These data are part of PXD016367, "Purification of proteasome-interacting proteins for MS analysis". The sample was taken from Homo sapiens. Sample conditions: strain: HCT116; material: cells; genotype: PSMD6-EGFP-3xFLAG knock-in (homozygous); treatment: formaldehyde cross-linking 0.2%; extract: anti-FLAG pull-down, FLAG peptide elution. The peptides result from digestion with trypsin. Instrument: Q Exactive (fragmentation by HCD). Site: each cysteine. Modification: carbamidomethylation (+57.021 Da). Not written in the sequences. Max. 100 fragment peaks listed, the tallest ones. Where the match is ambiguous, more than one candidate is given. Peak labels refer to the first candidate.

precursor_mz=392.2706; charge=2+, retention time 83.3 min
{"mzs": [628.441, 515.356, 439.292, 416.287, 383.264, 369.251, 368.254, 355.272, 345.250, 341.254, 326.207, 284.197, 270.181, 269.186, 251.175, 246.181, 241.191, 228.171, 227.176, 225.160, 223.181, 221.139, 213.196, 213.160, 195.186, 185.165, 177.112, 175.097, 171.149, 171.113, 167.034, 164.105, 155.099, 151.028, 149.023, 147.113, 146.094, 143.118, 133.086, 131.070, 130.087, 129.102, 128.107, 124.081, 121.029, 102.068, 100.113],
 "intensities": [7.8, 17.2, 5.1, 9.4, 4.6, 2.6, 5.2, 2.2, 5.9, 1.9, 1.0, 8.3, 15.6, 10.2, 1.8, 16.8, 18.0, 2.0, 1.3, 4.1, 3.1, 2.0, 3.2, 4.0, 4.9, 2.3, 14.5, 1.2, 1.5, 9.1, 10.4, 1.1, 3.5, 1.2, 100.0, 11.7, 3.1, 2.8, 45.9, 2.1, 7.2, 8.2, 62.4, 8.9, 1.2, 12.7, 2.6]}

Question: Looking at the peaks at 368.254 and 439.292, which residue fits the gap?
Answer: A gap of 71.038 fits alanine (A), residue mass 71.037.

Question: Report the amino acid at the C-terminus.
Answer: That is lysine (K).

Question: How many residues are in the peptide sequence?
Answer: A total of 7 residues.

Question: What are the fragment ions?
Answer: y1 147.113, y2 246.181, y3 345.250, y4 416.287, y5 515.356, y6 628.441, b2 269.186, b3 368.254, b4 439.292, y1-H2O 129.102, y1-NH3 130.087, y2-H2O 228.171, b2-H2O 251.175, a1 128.107, a2 241.191, prec-H2O²⁺ 383.264, internal VAV 270.181, internal LVA 284.197, internal VAVV 369.251

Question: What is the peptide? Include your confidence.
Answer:
- [Acetyl]-ILVAVVK (90%)

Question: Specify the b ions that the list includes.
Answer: b2, b3 and b4.

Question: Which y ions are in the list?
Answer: y1, y2, y3, y4, y5 and y6.